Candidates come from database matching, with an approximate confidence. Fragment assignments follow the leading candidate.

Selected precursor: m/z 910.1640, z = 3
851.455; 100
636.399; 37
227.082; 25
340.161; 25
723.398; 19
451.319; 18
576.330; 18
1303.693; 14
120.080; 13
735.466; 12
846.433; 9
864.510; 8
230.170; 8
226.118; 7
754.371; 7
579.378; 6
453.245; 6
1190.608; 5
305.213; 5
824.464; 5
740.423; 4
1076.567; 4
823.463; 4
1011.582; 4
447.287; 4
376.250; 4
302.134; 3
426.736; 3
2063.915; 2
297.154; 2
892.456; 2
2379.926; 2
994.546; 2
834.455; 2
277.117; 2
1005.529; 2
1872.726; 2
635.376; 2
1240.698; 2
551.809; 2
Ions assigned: 451.319 y1 +K(+304.21); 579.378 y2 +Q; 636.399 y3 +G; 735.466 y4 +V; 864.510 y5 +E; 1011.582 y6 +F; 376.250 b1 +(+304.21)-A; 447.287 b2 +A; 576.330 b3 +E; 723.398 b4 +F; 851.455 b5 +Q; 1005.529 b7 +PG; 1076.567 b8 +A; 1190.608 b9 +N; 1303.693 b10 +I; 994.546 y6-NH3; 823.463 a5; 226.118 internal QP; 277.117 internal EF; 302.134 internal SVD; 340.161 internal PGAN; 453.245 internal PGANI; 120.080 immonium F; 305.213 tag ion
Interpretation: (+304.21)-AAEFQPGANISVDLFEVGQK(+304.21) - 99%
Modified residues: a TMTpro tag on the N-terminus and a TMTpro tag on K20 | Calculated monoisotopic mass: 2727.4729 Da | Precursor mass error: -1.0 ppm | Intensity explained: 80% | Observed mass: 2727.470 Da | Order taken from the database: P6-G7, S11-L14

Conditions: Digestion was done with trypsin. The instrument was Orbitrap Exploris 480. Processing: isotope clusters collapsed and converted to charge 1; other peaks left as measured.